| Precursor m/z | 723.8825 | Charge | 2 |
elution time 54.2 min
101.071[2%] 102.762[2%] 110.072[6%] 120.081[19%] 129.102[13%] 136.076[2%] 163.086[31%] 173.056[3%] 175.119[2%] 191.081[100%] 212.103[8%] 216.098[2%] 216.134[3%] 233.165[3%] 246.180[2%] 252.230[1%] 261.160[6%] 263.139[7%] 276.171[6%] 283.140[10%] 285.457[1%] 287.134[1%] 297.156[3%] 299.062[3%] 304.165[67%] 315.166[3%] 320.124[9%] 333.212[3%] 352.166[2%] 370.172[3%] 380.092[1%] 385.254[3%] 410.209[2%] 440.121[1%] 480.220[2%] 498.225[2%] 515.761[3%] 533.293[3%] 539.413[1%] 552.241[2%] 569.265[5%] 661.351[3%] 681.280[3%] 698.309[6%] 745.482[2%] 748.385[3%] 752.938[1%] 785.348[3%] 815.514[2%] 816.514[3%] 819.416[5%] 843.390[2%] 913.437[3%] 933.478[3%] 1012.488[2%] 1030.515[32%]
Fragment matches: 246.180 is y_2; 333.212 is y_3; 533.293 is y_5; 661.351 is y_6; 748.385 is y_7; 819.416 is y_8; 410.209 is y_8^2; 1030.515 is y_10; 515.761 is y_10^2; 191.081 is b_1; 304.165 is b_2; 1012.488 is y_10-18; 163.086 is a_1; 276.171 is a_2; 212.103 is PN internal; 216.098 is SQ internal; 216.134 is SK internal; 283.140 is PNA internal; 287.134 is ASQ internal; 370.172 is PNAS internal; 569.265 is PNASQA internal; 101.071 is imm(Q); 120.081 is imm(F)
Top candidate: (+43.01)-FLIPNASQAESKV
Conf.: 0.99
Runners-up: none in contention
Theoretical neutral mass: 1445.7514 Da

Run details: Sample organism: Homo sapiens. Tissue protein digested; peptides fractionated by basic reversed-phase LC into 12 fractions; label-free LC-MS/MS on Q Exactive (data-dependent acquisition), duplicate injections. Sample conditions: material: lung tissue; clinical group: lung squamous cell carcinoma tumor; method: label-free LC-MS/MS, Q Exactive, basic reversed-phase fractionation; fraction: bRPLC fraction 09. The data were collected using HCD fragmentation.